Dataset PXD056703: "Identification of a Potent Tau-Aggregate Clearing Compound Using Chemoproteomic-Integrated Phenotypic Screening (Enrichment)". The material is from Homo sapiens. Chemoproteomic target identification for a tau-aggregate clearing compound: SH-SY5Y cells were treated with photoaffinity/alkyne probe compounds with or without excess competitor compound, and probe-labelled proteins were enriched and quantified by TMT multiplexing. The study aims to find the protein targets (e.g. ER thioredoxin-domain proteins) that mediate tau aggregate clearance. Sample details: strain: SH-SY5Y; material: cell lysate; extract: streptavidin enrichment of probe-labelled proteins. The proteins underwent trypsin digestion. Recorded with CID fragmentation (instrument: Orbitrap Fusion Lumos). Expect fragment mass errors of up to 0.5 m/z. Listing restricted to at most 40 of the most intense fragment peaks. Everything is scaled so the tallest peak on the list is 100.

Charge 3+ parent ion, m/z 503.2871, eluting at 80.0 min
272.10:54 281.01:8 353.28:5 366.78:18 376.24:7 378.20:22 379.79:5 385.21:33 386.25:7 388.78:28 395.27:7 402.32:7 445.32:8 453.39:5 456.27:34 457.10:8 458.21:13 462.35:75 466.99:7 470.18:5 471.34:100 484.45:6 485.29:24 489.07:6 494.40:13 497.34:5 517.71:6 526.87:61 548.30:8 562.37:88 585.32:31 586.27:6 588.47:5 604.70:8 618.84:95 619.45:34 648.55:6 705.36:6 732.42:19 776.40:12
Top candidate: K[+229.1629]FAEAFEAIPR
Chance of being right: 0.85
Alternatives: [+229.1629]-KFAEAFEAIPR (0.10)
The peaks do not settle the modification site.
Modifications: a TMT 6/10/11-plex tag on K1
Elemental formula: C68[13C]4H111N16[15N]O18
Monoisotopic mass: 1506.8398 Da
Precursor mass error: -0.2 ppm
Share of listed intensity explained: 68%
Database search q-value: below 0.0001
Protein: T-complex protein 1 subunit theta (CCT8, P50990)
Measured neutral mass: 1506.839 Da
Order not shown by the fragments: K1-E4, P10-R11
What each peak is (first sequence): 272.10 [y2], 353.28 [b4(2+)], 366.78 [y6(2+)], 385.21 [y3], 386.25 [y3 isotope], 388.78 [b5(2+)], 402.32 [y7(2+)], 456.27 [y4], 457.10 [y4 isotope], 458.21 [y8-NH3(2+) or y8-H2O(2+)], 462.35 [b6(2+)], 526.87 [b7(2+)], 548.30 [a3], 562.37 [b8(2+)], 585.32 [y5], 586.27 [y5 isotope], 618.84 [b9(2+)], 705.36 [b4], 732.42 [y6], 776.40 [b5]